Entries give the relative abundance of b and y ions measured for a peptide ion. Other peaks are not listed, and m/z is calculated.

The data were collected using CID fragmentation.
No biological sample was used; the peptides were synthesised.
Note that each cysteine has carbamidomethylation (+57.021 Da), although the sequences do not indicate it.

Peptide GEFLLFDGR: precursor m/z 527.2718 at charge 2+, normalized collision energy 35
<peaks>
175.119 [2] "y(1)"
187.071 [6] "b(2)"
232.140 [6] "y(2)"
334.140 [15] "b(3)"
347.167 [22] "y(3)"
434.240 [35] "y(7)^2+"
447.224 [32] "b(4)"
494.236 [100] "y(4)"
498.761 [6] "y(8)^2+"
560.308 [69] "b(5)"
607.320 [63] "y(5)"
707.376 [19] "b(6)"
720.404 [18] "y(6)"
822.403 [7] "b(7)"
867.472 [15] "y(7)"
879.425 [1] "b(8)"
</peaks>

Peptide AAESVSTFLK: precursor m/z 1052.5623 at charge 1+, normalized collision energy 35
<peaks>
359.156 [4] "b(4)"
407.265 [36] "y(3)"
458.225 [22] "b(5)"
508.313 [42] "y(4)"
545.257 [3] "b(6)"
595.345 [100] "y(5)"
646.304 [23] "b(7)"
694.413 [23] "y(6)"
781.445 [97] "y(7)"
793.373 [25] "b(8)"
906.457 [24] "b(9)"
910.488 [29] "y(8)"
981.525 [4] "y(9)"
</peaks>

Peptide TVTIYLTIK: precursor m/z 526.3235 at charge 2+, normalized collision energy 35
<peaks>
201.123 [20] "b(2)"
302.171 [4] "b(3)"
361.245 [4] "y(3)"
415.255 [3] "b(4)"
426.265 [7] "y(7)^2+"
474.329 [3] "y(4)"
475.800 [1] "y(8)^2+"
578.318 [2] "b(5)"
637.392 [13] "y(5)"
691.403 [2] "b(6)"
750.476 [7] "y(6)"
851.524 [100] "y(7)"
905.534 [2] "b(8)"
</peaks>

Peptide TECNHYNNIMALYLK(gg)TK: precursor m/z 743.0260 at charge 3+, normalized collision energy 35
<peaks>
245.653 [2] "y(3)^2+"
248.160 [5] "y(2)"
383.727 [2] "y(5)^2+"
391.128 [5] "b(3)"
403.150 [2] "b(6)^2+"
440.269 [5] "y(6)^2+"
460.172 [3] "b(7)^2+"
475.787 [5] "y(7)^2+"
490.298 [37] "y(3)"
505.171 [16] "b(4)"
517.193 [43] "b(8)^2+"
541.307 [11] "y(8)^2+"
573.735 [53] "b(9)^2+"
597.849 [10] "y(9)^2+"
603.382 [76] "y(4)"
639.255 [40] "b(10)^2+"
642.230 [10] "b(5)"
654.871 [13] "y(10)^2+"
674.774 [66] "b(11)^2+"
711.892 [16] "y(11)^2+"
731.316 [56] "b(12)^2+"
766.446 [100] "y(5)"
793.424 [2] "y(12)^2+"
805.293 [6] "b(6)"
812.848 [26] "b(13)^2+"
861.953 [23] "y(13)^2+"
869.390 [19] "b(14)^2+"
879.530 [45] "y(6)"
919.336 [12] "b(7)"
950.567 [61] "y(7)"
990.459 [28] "b(15)^2+"
998.990 [20] "y(15)^2+"
1033.379 [18] "b(8)"
1040.983 [14] "b(16)^2+"
1063.511 [5] "y(16)^2+"
1081.607 [53] "y(8)"
1146.463 [14] "b(9)"
1194.692 [2] "y(9)"
1277.504 [2] "b(10)"
1348.541 [4] "b(11)"
1461.625 [4] "b(12)"
</peaks>

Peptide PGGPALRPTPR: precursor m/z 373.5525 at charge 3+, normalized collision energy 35
<peaks>
155.081 [6] "b(2)"
175.119 [3] "y(1)"
212.103 [3] "b(3)"
325.193 [5] "b(7)^2+"
380.193 [1] "b(5)"
454.277 [10] "y(8)^2+"
470.272 [6] "y(4)"
482.788 [26] "y(9)^2+"
511.299 [100] "y(10)^2+"
</peaks>

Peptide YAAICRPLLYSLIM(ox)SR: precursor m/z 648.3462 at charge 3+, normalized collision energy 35
<peaks>
235.108 [9] "b(2)"
261.639 [2] "y(4)^2+"
262.151 [2] "y(2)"
306.145 [9] "b(3)"
361.697 [1] "y(6)^2+"
409.186 [8] "y(3)"
419.229 [5] "b(4)"
443.229 [7] "y(7)^2+"
473.252 [5] "b(8)^2+"
499.771 [1] "y(8)^2+"
522.270 [37] "y(4)"
529.794 [15] "b(9)^2+"
556.313 [1] "y(9)^2+"
579.260 [1] "b(5)"
604.839 [2] "y(10)^2+"
611.326 [16] "b(10)^2+"
635.354 [10] "y(5)"
654.842 [3] "b(11)^2+"
682.890 [7] "y(11)^2+"
711.384 [17] "b(12)^2+"
722.387 [19] "y(6)"
735.361 [2] "b(6)"
762.905 [56] "y(12)^2+"
767.926 [6] "b(13)^2+"
819.447 [34] "y(13)^2+"
841.444 [5] "b(14)^2+"
854.966 [100] "y(14)^2+"
885.450 [14] "y(7)"
890.484 [11] "y(15)^2+"
945.497 [3] "b(8)"
998.534 [2] "y(8)"
1058.582 [6] "b(9)"
1221.645 [1] "b(10)"
</peaks>

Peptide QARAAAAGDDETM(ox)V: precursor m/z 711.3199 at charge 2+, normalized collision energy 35
<peaks>
265.122 [20] "y(2)"
356.204 [6] "b(3)"
366.169 [21] "y(3)"
427.241 [4] "b(4)"
464.218 [1] "b(10)^2+"
495.212 [4] "y(4)"
498.278 [27] "b(5)"
528.739 [2] "b(11)^2+"
569.315 [39] "b(6)"
579.263 [9] "b(12)^2+"
610.239 [11] "y(5)"
611.772 [12] "y(12)^2+"
640.353 [45] "b(7)"
647.291 [6] "y(13)^2+"
652.780 [100] "b(13)^2+"
697.374 [8] "b(8)"
725.266 [3] "y(6)"
782.287 [38] "y(7)"
812.401 [21] "b(9)"
853.324 [48] "y(8)"
924.362 [33] "y(9)"
927.428 [17] "b(10)"
995.399 [6] "y(10)"
1056.470 [38] "b(11)"
1066.436 [6] "y(11)"
1157.518 [37] "b(12)"
1222.537 [6] "y(12)"
</peaks>

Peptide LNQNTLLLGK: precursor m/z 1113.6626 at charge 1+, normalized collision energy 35
<peaks>
356.193 [7] "b(3)"
430.302 [56] "y(4)"
470.236 [12] "b(4)"
543.386 [47] "y(5)"
571.283 [21] "b(5)"
644.434 [42] "y(6)"
684.367 [51] "b(6)"
758.477 [44] "y(7)"
797.452 [100] "b(7)"
886.536 [30] "y(8)"
910.536 [95] "b(8)"
967.557 [40] "b(9)"
1000.579 [16] "y(9)"
</peaks>